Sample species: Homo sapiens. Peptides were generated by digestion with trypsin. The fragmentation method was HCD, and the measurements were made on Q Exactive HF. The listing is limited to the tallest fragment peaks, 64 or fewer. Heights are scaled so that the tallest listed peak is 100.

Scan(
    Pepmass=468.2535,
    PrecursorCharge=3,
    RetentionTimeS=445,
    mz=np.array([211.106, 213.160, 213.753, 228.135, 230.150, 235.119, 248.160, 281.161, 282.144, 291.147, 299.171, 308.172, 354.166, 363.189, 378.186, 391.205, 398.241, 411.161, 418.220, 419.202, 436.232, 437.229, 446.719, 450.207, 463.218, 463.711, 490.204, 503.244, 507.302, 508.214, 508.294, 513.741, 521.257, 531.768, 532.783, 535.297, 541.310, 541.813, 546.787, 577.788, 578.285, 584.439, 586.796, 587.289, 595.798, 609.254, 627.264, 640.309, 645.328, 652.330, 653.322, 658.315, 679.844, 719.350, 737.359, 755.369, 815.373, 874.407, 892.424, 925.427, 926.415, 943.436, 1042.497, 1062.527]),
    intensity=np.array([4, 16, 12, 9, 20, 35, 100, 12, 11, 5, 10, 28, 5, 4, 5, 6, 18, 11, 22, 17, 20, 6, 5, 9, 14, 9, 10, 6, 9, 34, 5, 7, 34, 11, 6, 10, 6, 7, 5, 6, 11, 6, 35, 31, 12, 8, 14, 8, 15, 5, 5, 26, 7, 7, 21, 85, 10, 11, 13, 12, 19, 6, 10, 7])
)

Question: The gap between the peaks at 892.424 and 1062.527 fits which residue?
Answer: Subtraction gives 170.103, which matches the residue mass of lysine (K) with acetylation (170.106).

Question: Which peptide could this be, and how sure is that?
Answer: IVQK(ac)HPHTGDTK (confident, 99%)

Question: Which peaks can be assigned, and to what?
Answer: 248.160 is y2 | 363.189 is y3 | 521.257 is y5 | 658.315 is y6 | 755.369 is y7 | 378.186 is y7²⁺ | 892.424 is y8 | 446.719 is y8²⁺ | 1062.527 is y9 | 531.768 is y9²⁺ | 595.798 is y10²⁺ | 645.328 is y11²⁺ | 213.160 is b2 | 230.150 is y2-H2O | 503.244 is y5-H2O | 640.309 is y6-H2O | 737.359 is y7-H2O | 874.407 is y8-H2O | 586.796 is y10-H2O²⁺ | 587.289 is y10-NH3²⁺ | 228.135 is int(VQ) | 235.119 is int(HP) | 299.171 is int(QK(ac)) | 308.172 is int(K(ac)H) | 398.241 is int(VQK(ac)) | 411.161 is int(HTGD) | 436.232 is int(QK(ac)H) | 508.214 is int(PHTGD) | 535.297 is int(VQK(ac)H)

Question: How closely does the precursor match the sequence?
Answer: A theoretical m/z of 468.2528 puts the error at +1.6 ppm.

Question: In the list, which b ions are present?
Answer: b2.